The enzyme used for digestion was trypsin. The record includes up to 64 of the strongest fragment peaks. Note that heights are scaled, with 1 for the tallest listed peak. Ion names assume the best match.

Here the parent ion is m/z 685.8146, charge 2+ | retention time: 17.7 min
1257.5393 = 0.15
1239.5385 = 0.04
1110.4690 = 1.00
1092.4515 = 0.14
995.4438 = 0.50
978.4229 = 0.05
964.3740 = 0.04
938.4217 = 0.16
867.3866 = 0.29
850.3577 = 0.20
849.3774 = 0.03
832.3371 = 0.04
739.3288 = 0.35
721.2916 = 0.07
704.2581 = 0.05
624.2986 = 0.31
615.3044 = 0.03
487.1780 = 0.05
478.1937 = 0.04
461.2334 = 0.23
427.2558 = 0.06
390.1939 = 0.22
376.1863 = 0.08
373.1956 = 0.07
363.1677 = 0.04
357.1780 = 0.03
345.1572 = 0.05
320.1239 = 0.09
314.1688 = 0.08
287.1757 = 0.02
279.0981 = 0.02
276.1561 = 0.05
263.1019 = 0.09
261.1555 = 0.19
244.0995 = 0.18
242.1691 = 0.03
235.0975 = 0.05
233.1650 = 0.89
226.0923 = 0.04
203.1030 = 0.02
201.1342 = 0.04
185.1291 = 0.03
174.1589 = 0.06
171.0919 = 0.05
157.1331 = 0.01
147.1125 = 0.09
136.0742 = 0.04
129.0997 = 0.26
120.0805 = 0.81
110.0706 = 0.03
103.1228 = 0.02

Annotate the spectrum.
y1 +K: 147.11
y2 +E: 276.16
y3 +N: 390.19
y4 +A: 461.23
y5 +Y: 624.30
y6 +D: 739.33
y7 +Q: 867.39
y8 +A: 938.42
y9 +G: 995.44
y10 +D: 1110.47
y11 +F: 1257.54
b3 +LFD: 376.19
y7-H2O: 849.38
y7-NH3: 850.36
y9-NH3: 978.42
y10-H2O: 1092.45
y11-H2O: 1239.54
a2: 233.17
int FD: 263.10
int DY: 279.10
int FDG: 320.12
int AQDY: 478.19
imm(F): 120.08
imm(Y): 136.07

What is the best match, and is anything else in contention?
* LFDGAQDYANEK [99%]

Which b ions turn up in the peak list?
b3.